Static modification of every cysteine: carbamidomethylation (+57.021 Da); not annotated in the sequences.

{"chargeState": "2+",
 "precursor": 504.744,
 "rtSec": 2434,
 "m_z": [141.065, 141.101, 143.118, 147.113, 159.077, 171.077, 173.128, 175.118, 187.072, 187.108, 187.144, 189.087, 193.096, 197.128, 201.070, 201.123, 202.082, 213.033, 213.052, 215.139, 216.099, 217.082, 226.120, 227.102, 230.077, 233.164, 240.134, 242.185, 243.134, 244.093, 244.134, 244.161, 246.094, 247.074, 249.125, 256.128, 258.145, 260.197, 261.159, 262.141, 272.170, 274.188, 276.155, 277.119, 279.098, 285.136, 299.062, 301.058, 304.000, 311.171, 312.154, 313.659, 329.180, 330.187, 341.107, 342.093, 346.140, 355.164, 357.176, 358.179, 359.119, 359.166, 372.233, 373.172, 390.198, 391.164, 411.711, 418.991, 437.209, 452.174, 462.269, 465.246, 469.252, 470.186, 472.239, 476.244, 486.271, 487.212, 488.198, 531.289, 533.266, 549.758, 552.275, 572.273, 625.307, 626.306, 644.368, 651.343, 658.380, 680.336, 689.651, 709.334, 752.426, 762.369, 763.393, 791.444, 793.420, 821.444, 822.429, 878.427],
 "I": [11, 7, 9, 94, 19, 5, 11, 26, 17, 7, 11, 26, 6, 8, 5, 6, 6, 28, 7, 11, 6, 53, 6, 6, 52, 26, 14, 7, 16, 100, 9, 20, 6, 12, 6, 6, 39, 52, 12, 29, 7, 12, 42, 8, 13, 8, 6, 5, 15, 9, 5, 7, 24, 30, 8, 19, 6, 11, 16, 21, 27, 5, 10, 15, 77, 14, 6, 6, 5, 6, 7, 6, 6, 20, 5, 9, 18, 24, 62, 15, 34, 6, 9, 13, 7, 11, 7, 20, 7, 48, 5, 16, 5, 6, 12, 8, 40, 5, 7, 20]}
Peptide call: DAIHFYN(+0.98)K
Assignment confidence: low, 45%
Alternative assignments: other, low, 55%
Observed mass: 1007.473 Da
Peak labels:
y1: 147.11
a2: 159.08
b2: 187.07
y2: 262.14
y5++: 355.16
y6++: 411.71
b4: 437.21
y4: 572.27
y5: 709.33
y6: 822.43

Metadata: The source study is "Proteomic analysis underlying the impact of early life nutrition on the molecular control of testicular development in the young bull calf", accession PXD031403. Sample: Bos taurus. Sample conditions: material: testes parenchyma. The proteins were cleaved with trypsin. Instrument and fragmentation method: Q Exactive, HCD.